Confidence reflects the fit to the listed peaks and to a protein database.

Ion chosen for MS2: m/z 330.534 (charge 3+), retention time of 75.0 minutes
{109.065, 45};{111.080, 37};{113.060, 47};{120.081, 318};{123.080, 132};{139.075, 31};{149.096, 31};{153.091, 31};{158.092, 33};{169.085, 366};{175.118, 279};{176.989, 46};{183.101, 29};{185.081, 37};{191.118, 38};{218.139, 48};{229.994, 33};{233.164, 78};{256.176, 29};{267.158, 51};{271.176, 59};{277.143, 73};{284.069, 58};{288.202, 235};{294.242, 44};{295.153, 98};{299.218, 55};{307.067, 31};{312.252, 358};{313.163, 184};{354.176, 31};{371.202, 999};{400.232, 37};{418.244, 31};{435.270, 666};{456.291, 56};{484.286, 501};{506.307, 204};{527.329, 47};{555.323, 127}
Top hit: RVDLAFLR - confident, 99%
Modifications: none
Calculated monoisotopic mass: 988.5818 Da
Backbone bonds with an ion: 6 of 7
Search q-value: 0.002
Protein match: Collagen alpha-4(VI) chain (Col6a4, A0A2B4RH85)
Protein positions: 1959-1966
Measured neutral mass: 988.580 Da
Order not fixed by the main ion series: R1-V2
Fragment annotation: y1 (175.118), y2 (288.202), y3 (435.270), y3^2 (218.139), y4 (506.307), b2 (256.176), b3 (371.202), b4 (484.286), b5 (555.323), y1-17 (158.092), y2-17 (271.176), y3-17 (418.244), b2-17^2 (120.081), b3-17 (354.176), a4 (456.291), a5 (527.329)

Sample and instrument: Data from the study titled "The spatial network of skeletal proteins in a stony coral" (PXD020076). The biological material was derived from Stylophora pistillata. Conditions of this sample: material: skeleton (cleaned skeletal powder); treatment: BS3 cross-linking; extract: EDTA-insoluble skeletal organic matrix. Peptides were produced with trypsin as the protease. MS instrument: Q Exactive HF.